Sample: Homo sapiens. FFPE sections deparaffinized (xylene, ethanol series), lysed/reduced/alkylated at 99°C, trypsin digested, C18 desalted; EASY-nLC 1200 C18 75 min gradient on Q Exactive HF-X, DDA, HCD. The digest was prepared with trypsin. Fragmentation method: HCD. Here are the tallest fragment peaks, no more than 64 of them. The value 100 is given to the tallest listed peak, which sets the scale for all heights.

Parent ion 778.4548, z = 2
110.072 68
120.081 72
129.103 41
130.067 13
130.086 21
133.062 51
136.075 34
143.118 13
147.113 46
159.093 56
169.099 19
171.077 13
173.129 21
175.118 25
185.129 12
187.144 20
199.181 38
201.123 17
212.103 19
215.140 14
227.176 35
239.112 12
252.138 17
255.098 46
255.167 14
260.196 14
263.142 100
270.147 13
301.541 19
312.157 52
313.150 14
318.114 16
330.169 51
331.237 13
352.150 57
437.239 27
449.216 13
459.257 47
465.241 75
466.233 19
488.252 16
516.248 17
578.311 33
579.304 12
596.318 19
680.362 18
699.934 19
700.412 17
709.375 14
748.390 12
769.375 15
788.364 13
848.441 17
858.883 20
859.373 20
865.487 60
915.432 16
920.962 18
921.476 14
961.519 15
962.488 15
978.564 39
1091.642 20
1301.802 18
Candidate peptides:
1. [Formyl]-EPPLLLGVLHPNTK (confidence 0.90)
Elemental formula: C72H118N18O20; Mass error: +11.6 ppm; Intensity explained: 37%; Bonds covered: 9 of 13; Protein: Adipocyte plasma membrane-associated protein (APMAP, Q9HDC9); Location: 74-87; Taxon: Homo sapiens
Peak annotations:
110.072 68 imm H
120.081 72 n/a
129.103 41 y1-H2O
130.067 13 n/a
130.086 21 y1-NH3
133.062 51 n/a
136.075 34 n/a
143.118 13 n/a
147.113 46 y1
159.093 56 n/a
169.099 19 n/a
171.077 13 n/a
173.129 21 n/a
175.118 25 n/a
185.129 12 n/a
187.144 20 n/a
199.181 38 n/a
201.123 17 n/a
212.103 19 n/a
215.140 14 n/a
227.176 35 n/a
239.112 12 n/a
252.138 17 n/a
255.098 46 b2
255.167 14 n/a
260.196 14 n/a
263.142 100 n/a
270.147 13 n/a
301.541 19 n/a
312.157 52 n/a
313.150 14 int(PNT)
318.114 16 n/a
330.169 51 n/a
331.237 13 n/a
352.150 57 b3
437.239 27 a4
449.216 13 n/a
459.257 47 y4
465.241 75 b4
466.233 19 n/a
488.252 16 n/a
516.248 17 n/a
578.311 33 b5
579.304 12 n/a
596.318 19 y5
680.362 18 n/a
699.934 19 y13 2+
700.412 17 n/a
709.375 14 n/a
748.390 12 n/a
769.375 15 n/a
788.364 13 n/a
848.441 17 n/a
858.883 20 n/a
859.373 20 n/a
865.487 60 y8
915.432 16 n/a
920.962 18 n/a
921.476 14 n/a
961.519 15 n/a
962.488 15 n/a
978.564 39 y9
1091.642 20 y10
1301.802 18 y12